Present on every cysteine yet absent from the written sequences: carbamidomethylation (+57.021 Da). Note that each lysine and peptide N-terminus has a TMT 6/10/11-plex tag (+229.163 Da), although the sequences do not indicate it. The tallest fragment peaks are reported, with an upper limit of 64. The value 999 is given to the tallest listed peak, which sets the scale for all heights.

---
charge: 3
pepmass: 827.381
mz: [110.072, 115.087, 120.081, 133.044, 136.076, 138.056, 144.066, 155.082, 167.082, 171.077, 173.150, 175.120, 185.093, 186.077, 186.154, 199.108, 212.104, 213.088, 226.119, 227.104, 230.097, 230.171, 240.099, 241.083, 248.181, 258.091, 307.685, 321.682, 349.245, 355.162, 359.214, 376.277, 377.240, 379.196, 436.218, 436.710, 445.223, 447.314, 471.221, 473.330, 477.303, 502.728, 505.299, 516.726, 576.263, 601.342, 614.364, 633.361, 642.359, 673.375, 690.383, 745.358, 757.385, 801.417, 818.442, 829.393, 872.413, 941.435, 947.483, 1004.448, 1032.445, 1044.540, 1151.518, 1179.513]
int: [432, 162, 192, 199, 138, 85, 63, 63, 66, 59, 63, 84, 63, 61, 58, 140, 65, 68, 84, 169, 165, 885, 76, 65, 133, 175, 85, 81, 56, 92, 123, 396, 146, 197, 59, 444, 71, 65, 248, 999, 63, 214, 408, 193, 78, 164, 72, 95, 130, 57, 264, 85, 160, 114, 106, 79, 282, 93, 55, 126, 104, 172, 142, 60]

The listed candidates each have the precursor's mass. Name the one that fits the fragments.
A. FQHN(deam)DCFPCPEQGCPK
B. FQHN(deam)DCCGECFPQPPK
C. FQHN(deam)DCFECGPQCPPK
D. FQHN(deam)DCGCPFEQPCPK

Option A. Matched fragment ions of the b and y series: 18 for A, 12 for B, 13 for C and 13 for D.

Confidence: confident, 99%
Interpreted peaks: 376.277 (y1+), 473.330 (y2+), 633.361 (y3+), 690.383 (y4+), 818.442 (y5+), 947.483 (y6+), 1044.540 (y7+), 377.240 (b1+), 505.299 (b2+), 642.359 (b3+), 321.682 (b3++), 757.385 (b4+), 379.196 (b4++), 872.413 (b5+), 436.710 (b5++), 1032.445 (b6+), 516.726 (b6++), 1179.513 (b7+), 801.417 (y5-NH3+), 349.245 (a1+), 477.303 (a2+), 614.364 (a3+), 1004.448 (a6+), 1151.518 (a7+), 199.108 (int. PE-CO), 227.104 (int. PE), 230.097 (int. PC-CO), 258.091 (int. PC), 355.162 (int. PEQ), 110.072 (imm H), 120.081 (imm F), 133.044 (imm C(cam)), 230.171 (whole tag)